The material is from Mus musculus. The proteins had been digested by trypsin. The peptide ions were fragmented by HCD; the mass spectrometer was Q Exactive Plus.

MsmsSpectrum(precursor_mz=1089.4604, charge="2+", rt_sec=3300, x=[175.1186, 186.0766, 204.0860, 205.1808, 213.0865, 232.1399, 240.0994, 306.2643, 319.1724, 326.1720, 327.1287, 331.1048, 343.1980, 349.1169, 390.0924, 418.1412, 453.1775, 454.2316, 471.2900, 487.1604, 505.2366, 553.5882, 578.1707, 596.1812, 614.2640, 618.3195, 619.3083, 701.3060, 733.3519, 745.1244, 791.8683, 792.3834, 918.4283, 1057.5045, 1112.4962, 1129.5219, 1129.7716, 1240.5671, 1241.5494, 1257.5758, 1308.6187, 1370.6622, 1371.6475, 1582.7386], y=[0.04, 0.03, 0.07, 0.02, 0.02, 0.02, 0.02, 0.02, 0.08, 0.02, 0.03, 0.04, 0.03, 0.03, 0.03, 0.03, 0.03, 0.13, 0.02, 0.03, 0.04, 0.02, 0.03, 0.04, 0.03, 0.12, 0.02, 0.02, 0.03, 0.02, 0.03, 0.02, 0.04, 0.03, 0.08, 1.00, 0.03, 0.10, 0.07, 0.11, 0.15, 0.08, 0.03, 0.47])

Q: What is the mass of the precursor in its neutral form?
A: 2176.906 Da, found by subtracting 1.00728 from the m/z and multiplying the difference by 2.

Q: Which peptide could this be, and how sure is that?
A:
- STC[Carbamidomethyl]SC[Carbamidomethyl]PDLQPNGQDLGESGR: very strong

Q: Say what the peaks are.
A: {"175.12": "y_1", "232.14": "y_2", "319.17": "y_3", "505.24": "y_5", "618.32": "y_6", "733.35": "y_7", "918.43": "y_9", "1129.52": "y_11", "1257.58": "y_12", "1370.66": "y_13", "1582.74": "y_15", "791.87": "y_15++", "349.12": "b_3", "596.18": "b_5", "1112.50": "y_11-NH3", "1240.57": "y_12-NH3", "331.10": "b_3-H2O", "418.14": "b_4-H2O", "578.17": "b_5-H2O", "213.09": "int(PD)", "326.17": "int(PDL)", "454.23": "int(PDLQ)"}

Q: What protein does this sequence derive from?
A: Nardilysin (Nrdc, Q8BHG1), residues 57 to 76.

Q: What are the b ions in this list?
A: b3 and b5.

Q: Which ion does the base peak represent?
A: That peak, m/z 1129.5219, is y_11: the last 11 residues (PNGQDLGESGR), charge 1+.

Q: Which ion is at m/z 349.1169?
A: Ion b_3 is the peak at m/z 349.1169: the first 3 residues (STC), charge 1+.